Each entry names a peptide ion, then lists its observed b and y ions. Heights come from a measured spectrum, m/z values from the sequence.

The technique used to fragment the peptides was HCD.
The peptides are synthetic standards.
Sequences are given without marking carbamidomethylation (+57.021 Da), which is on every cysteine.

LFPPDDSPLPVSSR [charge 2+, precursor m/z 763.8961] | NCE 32
175.119[0.7][y1+] 261.160[1.9][b2+] 262.151[0.2][y2+] 349.183[0.8][y3+] 358.213[0.1][b3+]
378.224[0.1][y7++] 421.740[0.1][y8++] 448.251[0.2][y4+] 545.304[4.1][y5+] 585.293[9.1][y11++]
633.820[100.0][y12++] 658.388[0.4][y6+] 707.354[0.3][y13++] 755.441[6.2][y7+] 842.473[6.2][y8+]
957.500[2.4][y9+] 1072.527[2.5][y10+] 1169.580[7.7][y11+] 1266.632[3.3][y12+]

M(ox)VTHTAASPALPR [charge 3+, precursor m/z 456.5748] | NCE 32
175.119[7.3][y1+] 193.132[0.3][y3++] 243.112[1.0][b4++] 247.111[3.3][b2+] 272.172[23.5][y2+]
277.176[70.8][y5++] 293.636[8.5][b5++] 320.692[4.6][y6++] 329.155[7.4][b6++] 348.159[1.8][b3+]
364.673[2.8][b7++] 385.256[27.1][y3+] 408.189[0.9][b8++] 456.293[72.4][y4+] 456.716[0.3][b9++]
485.218[5.8][b4+] 510.783[1.0][y10++] 553.346[100.0][y5+] 561.307[0.9][y11++] 586.265[6.7][b5+]
640.378[18.4][y6+] 657.302[11.5][b6+] 711.415[15.0][y7+] 728.340[15.1][b7+] 782.452[5.3][y8+]
815.372[5.2][b8+] 883.500[4.5][y9+] 983.461[0.9][b10+]

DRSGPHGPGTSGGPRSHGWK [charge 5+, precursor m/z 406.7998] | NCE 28
147.113[13.0][y1+] 195.610[1.3][y3++] 257.124[2.1][b5++] 289.824[4.8][y7+++] 308.831[5.7][y8+++]
325.654[40.8][b6++] 327.839[15.7][y9+++] 333.192[7.0][y2+] 354.165[54.8][b7++] 356.849[22.3][y10+++]
390.214[20.8][y3+] 390.532[3.1][y11+++] 402.691[5.6][b8++] 416.189[23.4][b4+] 431.202[89.4][b9++]
434.233[26.1][y7++] 441.890[41.9][y13+++] 460.897[10.5][y14+++] 462.744[23.7][y8++] 472.896[2.8][b15+++]
481.726[29.0][b10++] 491.254[100.0][y9++] 501.906[5.2][b16+++] 506.583[6.1][y15+++] 513.242[11.9][b5+]
525.242[4.7][b11++] 527.273[2.5][y4+] 534.770[76.9][y10++] 547.593[2.4][b17+++] 553.752[4.7][b12++]
566.600[4.7][b18+++] 585.294[8.3][y11++] 613.805[38.5][y12++] 614.305[23.7][y5+] 650.300[15.2][b6+]
690.842[2.4][y14++] 707.322[10.0][b7+]

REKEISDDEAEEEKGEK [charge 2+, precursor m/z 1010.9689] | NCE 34
147.113[15.4][y1+] 276.155[9.1][y2+] 286.151[10.7][b2+] 333.177[100.0][y3+] 414.246[14.6][b3+]
461.272[73.6][y4+] 487.233[5.5][b8++] 543.289[26.3][b4+] 551.754[6.4][b9++] 587.273[6.8][b10++]
590.314[35.9][y5+] 651.794[16.1][b11++] 656.373[21.6][b5+] 716.315[21.7][b12++] 719.357[19.3][y6+]
743.405[6.4][b6+] 780.837[19.4][b13++] 844.884[34.2][b14++] 848.400[13.0][y7+] 858.432[64.6][b7+]
873.395[62.8][b15++] 919.437[10.6][y8+] 937.916[99.3][b16++] 973.458[82.1][b8+] 1048.479[22.0][y9+]
1102.501[27.4][b9+] 1163.506[23.5][y10+] 1173.538[21.0][b10+] 1302.581[42.7][b11+] 1365.565[8.4][y12+]
1431.623[41.1][b12+] 1560.666[35.0][b13+] 1688.761[19.8][b14+]

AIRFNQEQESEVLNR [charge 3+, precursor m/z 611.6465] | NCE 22
175.119[5.6][y1+] 185.128[6.5][b2+] 201.627[0.5][y3++] 251.161[2.1][y4++] 289.162[26.2][y2+]
301.674[2.0][b5++] 315.682[1.4][y5++] 341.230[15.3][b3+] 359.198[9.7][y6++] 365.703[16.9][b6++]
402.246[56.0][y3+] 423.719[4.1][y7++] 430.225[46.2][b7++] 487.749[15.1][y8++] 488.298[3.4][b4+]
494.254[47.7][b8++] 501.314[57.5][y4+] 552.270[3.7][y9++] 558.775[58.3][b9++] 602.291[13.1][b10++]
616.299[3.2][y10++] 630.357[42.3][y5+] 666.813[17.7][b11++] 673.321[1.0][y11++] 716.347[12.1][b12++]
717.389[100.0][y6+] 730.399[31.5][b6+] 746.855[3.2][y12++] 772.889[2.2][b13++] 824.906[11.0][y13++]
829.910[0.7][b14++] 846.432[67.0][y7+] 859.442[37.2][b7+] 974.490[31.3][y8+] 987.501[15.2][b8+]
1103.533[4.8][y9+] 1116.543[8.9][b9+] 1203.575[2.2][b10+] 1332.618[3.4][b11+]

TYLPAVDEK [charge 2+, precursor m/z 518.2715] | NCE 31
147.113[2.3][y1+] 265.118[72.7][b2+] 276.155[9.7][y2+] 329.674[12.7][y6++] 378.202[4.4][b3+]
386.216[3.6][y7++] 391.182[11.1][y3+] 490.251[8.9][y4+] 561.288[8.0][y5+] 658.341[100.0][y6+]
771.425[37.4][y7+] 934.488[1.6][y8+]

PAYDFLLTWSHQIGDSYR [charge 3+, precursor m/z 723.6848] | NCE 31
169.097[100.0][b2+] 175.119[17.4][y1+] 332.160[23.6][b3+] 338.182[1.7][y2+] 425.214[44.0][y3+]
447.187[44.6][b4+] 488.236[21.8][y8++] 531.752[16.6][y9++] 540.241[8.5][y4+] 594.256[14.9][b5+]
597.263[41.4][y5+] 624.791[13.1][y10++] 666.325[6.3][b11++] 675.315[38.6][y11++] 707.340[16.4][b6+]
710.347[48.7][y6+] 730.354[4.0][b12++] 731.857[42.4][y12++] 788.399[31.1][y13++] 820.424[10.0][b7+]
838.405[41.7][y7+] 861.934[32.9][y14++] 919.447[32.6][y15++] 921.472[7.9][b8+] 975.464[36.9][y8+]
1000.979[55.0][y16++] 1036.497[36.1][y17++] 1062.496[44.5][y9+] 1248.576[29.7][y10+] 1331.642[2.5][b11+]
1349.623[26.0][y11+] 1462.707[9.6][y12+]